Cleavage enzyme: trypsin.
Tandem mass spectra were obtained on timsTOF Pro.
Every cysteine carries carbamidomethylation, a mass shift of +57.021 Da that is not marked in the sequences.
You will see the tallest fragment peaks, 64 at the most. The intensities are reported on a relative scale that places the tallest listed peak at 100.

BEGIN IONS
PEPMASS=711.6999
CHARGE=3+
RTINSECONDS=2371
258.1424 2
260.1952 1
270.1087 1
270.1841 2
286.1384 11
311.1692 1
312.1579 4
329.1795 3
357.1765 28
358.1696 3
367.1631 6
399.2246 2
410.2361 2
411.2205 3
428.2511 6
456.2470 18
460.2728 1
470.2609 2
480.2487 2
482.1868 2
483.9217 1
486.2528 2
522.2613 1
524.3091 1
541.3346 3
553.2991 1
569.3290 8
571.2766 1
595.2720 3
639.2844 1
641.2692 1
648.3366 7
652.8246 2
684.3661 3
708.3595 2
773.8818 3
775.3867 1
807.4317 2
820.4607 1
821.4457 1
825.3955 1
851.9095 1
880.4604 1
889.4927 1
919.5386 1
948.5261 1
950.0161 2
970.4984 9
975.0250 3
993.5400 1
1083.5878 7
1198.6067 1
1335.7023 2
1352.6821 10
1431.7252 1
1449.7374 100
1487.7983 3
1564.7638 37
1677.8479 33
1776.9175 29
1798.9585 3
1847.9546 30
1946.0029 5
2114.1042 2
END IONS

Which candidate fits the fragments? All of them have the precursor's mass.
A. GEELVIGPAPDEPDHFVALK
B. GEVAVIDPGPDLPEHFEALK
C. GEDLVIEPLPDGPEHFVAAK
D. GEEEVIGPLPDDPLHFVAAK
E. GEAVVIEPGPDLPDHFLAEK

Answer: B

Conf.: very strong
Identified fragments:
y13+ 1449.7374
y14+ 1564.7638
y15+ 1677.8479
y17+ 1847.9546
y16+ 1776.9175
b4+ 357.1765
b5+ 456.2470
b3+ 286.1384
y12+ 1352.6821
y8+ 970.4984
b6+ 569.3290
y11++ 648.3366
y9+ 1083.5878
a5+ 428.2511
internal-DPGP 367.1631
a6+ 541.3346
y14-H2O++ 773.8818
a4+ 329.1795
internal-PGPDL 480.2487
internal-EVAV 399.2246
a3+ 258.1424
y13-H2O+ 1431.7252
y4+ 460.2728
internal-DPG 270.1087
y10+ 1198.6067
y2+ 260.1952